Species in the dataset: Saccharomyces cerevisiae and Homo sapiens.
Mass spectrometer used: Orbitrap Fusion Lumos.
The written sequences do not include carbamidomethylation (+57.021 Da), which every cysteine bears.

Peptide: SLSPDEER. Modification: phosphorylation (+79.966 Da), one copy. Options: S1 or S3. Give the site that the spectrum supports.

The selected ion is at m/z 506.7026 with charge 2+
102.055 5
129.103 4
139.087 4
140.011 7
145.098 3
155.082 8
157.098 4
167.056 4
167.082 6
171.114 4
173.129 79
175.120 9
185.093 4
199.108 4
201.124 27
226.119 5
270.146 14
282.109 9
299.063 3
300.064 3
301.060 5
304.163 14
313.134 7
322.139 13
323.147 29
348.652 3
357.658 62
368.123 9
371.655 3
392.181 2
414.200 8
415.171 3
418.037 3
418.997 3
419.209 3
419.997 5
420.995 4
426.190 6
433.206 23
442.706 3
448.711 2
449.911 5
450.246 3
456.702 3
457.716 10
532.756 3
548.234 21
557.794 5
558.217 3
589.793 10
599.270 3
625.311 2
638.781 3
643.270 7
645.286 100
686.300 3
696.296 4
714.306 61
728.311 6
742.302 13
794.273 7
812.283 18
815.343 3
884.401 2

The site of modification is S3; the peptide is SLS(+79.97)PDEER. For b2 at 201.124 and y6 at 812.283, S3 gives a match and placement on S1 gives none.

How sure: 99%
Explained peaks: imm E at 102.06, a2 at 173.13, y1 at 175.12, b2 at 201.12, b3-98 at 270.15, y2 at 304.16, y5(2+) at 323.15, y6-98(2+) at 357.66, b3 at 368.12, y7-98(2+) at 414.20, y3 at 433.21, precursor-98(2+) at 457.72, y4 at 548.23, y5 at 645.29, y6-98 at 714.31, y6-18 at 794.27, y6 at 812.28